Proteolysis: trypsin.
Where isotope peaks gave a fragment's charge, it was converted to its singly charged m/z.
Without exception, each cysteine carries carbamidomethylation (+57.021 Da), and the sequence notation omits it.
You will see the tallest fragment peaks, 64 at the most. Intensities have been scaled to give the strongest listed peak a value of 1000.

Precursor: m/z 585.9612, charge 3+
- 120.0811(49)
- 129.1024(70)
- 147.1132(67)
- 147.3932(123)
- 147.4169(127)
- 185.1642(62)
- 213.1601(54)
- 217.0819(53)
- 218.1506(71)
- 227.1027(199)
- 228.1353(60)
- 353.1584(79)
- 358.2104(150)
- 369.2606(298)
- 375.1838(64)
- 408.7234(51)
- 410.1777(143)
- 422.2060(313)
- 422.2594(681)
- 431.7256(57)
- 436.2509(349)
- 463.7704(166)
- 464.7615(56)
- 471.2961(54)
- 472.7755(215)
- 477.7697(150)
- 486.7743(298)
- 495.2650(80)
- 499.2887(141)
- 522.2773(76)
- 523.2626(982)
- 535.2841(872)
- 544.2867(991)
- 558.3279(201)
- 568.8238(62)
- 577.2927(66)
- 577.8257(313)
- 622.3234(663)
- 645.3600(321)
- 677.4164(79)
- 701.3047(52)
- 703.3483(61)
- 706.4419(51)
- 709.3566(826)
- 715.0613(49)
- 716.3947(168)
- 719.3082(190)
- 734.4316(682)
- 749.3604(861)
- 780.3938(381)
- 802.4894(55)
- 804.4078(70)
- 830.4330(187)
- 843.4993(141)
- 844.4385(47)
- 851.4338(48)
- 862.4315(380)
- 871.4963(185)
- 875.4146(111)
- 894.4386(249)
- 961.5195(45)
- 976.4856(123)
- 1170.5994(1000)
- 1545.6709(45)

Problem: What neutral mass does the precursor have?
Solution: The neutral mass is 1754.862 Da, from (m/z − 1.00728) × 3.

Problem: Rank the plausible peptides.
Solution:
1. TNHGLPELNASSIGM[Oxidation]AK	very high, 99%

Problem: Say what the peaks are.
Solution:
- b5, 523.26
- b7, 749.36
- y7, 709.36
- y6, 622.32
- y8, 780.39
- y7-CH4SO, 645.36
- y4, 422.21
- y9, 894.44
- y6-CH4SO, 558.33
- PE internal, 227.10
- y9-CH4SO, 830.43
- y8-CH4SO, 716.39
- y4-CH4SO, 358.21
- b4, 410.18
- b9, 976.49
- a5, 495.27
- b3, 353.16
- y2, 218.15
- y1-H2O, 129.10
- y1, 147.11
- b7 2+, 375.18
- LN internal, 228.14
- b8 2+, 431.73
- y5-CH4SO, 471.30
- b8-H2O, 844.44

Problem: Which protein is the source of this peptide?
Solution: Phosphorylase b kinase regulatory subunit (LOC118263639, A0A9R0E977, Spodoptera frugiperda), residues 190 to 206; the same sequence is also encoded elsewhere (other genes: 1).